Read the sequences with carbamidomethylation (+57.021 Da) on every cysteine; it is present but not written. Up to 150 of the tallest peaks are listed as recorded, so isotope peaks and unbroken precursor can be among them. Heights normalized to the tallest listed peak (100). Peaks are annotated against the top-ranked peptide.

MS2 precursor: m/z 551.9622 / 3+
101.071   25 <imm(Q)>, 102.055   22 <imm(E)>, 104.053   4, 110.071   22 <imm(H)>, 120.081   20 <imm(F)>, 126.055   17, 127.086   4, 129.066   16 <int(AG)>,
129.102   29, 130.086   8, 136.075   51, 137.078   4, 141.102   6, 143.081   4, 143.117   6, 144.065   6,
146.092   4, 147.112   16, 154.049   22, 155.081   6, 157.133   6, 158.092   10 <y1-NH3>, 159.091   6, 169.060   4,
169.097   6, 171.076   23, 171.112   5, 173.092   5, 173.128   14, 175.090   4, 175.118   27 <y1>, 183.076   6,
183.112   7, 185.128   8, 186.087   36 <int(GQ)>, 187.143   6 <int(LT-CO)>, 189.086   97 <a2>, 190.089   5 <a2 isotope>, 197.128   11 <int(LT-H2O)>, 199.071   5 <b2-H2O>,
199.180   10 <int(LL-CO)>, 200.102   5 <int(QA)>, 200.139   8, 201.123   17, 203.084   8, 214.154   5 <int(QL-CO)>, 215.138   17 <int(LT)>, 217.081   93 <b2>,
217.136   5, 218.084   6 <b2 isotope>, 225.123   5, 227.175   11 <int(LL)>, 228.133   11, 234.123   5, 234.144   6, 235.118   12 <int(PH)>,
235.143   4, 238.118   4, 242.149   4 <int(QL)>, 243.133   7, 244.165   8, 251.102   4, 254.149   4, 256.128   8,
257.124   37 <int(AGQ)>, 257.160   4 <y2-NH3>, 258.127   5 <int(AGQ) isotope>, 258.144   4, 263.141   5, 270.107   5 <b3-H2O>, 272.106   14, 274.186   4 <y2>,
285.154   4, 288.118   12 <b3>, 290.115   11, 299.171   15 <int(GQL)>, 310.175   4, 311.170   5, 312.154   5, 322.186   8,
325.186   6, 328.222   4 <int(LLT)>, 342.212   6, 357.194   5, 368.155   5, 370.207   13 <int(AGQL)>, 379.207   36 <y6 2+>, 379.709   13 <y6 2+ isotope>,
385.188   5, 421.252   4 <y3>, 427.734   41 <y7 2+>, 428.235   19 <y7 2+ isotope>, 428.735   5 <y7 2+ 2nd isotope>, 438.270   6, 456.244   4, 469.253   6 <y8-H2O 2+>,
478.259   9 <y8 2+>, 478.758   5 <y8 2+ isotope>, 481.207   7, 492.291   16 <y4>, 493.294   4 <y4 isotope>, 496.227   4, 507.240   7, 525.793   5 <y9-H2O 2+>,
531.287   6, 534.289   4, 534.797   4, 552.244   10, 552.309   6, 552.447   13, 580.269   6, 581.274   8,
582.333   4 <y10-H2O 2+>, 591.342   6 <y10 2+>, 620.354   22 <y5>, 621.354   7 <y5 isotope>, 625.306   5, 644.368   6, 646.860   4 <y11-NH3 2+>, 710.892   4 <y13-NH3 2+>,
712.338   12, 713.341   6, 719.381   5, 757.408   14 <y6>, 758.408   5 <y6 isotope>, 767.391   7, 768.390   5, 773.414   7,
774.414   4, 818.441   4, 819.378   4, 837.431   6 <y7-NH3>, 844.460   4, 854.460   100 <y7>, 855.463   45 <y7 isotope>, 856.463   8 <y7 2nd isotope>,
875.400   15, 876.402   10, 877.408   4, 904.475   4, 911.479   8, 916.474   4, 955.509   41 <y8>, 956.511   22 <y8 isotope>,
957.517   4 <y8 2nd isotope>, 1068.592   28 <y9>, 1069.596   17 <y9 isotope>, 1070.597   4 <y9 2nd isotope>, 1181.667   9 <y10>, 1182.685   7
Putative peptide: SEAGQLLTPHQAFVR
Confidence: firm, 99%
Other contenders: n/a
Modifications: none
Error: +0.8 ppm
Bond coverage: 12 of 14
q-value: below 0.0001
From protein: Dolichyl-diphosphooligosaccharide--protein glycosyltransferase subunit 2 (LOC116290094, A0A6P8HJS3)
Precursor neutral mass: 1652.865 Da
Order not shown by the fragments: S1-E2, G4-Q5

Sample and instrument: Sample from Actinia fragacea. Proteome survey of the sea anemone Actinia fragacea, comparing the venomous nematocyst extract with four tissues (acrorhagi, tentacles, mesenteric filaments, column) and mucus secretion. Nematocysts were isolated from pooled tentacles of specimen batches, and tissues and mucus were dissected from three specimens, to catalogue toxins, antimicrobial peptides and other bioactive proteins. Sample conditions: material: nematocysts; extract: SDT buffer protein extract, trypsin digest. Enzyme: trypsin. Run on Q Exactive HF.